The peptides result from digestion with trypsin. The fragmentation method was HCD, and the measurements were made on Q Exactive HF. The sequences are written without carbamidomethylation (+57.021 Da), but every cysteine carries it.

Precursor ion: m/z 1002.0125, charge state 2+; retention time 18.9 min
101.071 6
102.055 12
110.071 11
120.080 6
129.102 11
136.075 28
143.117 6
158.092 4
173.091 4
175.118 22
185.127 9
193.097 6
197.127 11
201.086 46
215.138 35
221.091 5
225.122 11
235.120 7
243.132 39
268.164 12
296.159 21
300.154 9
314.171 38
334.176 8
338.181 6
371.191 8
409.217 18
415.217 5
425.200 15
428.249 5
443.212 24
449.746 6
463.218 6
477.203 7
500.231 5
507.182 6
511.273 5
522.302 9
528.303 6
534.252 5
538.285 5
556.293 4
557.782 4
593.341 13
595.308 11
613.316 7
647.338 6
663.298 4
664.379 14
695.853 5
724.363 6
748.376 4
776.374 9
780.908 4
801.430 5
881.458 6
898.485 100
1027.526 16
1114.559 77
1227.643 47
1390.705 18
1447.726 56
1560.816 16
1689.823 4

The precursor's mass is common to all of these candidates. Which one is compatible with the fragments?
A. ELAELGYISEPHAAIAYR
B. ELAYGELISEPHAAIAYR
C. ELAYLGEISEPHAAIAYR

Candidate A. Matched b and y ions per candidate: 24 for A, 17 for B and 16 for C.

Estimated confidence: 0.99
Annotated peaks:
* 102.055 = a1
* 110.071 = Imm-H
* 136.075 = Imm-Y
* 158.092 = y1-NH3
* 173.091 = AE-CO internal
* 175.118 = y1
* 185.127 = LA internal
* 193.097 = GY-CO internal
* 201.086 = AE internal
* 215.138 = a2
* 221.091 = GY internal
* 225.122 = b2-H2O
* 235.120 = PH internal
* 243.132 = b2
* 296.159 = b3-H2O
* 300.154 = ELG internal
* 314.171 = b3
* 334.176 = LGY internal
* 338.181 = y2
* 371.191 = AELG internal
* 409.217 = y3
* 415.217 = a4
* 425.200 = b4-H2O
* 443.212 = b4
* 463.218 = ELGY internal
* 522.302 = y4
* 528.303 = a5
* 538.285 = b5-H2O
* 556.293 = b5
* 557.782 = y10++
* 593.341 = y5
* 595.308 = b6-H2O
* 613.316 = b6
* 664.379 = y6
* 695.853 = y12++
* 724.363 = y13++
* 776.374 = b7
* 780.908 = y14++
* 801.430 = y7
* 881.458 = y8-NH3
* 898.485 = y8
* 1027.526 = y9
* 1114.559 = y10
* 1227.643 = y11
* 1390.705 = y12
* 1447.726 = y13
* 1560.816 = y14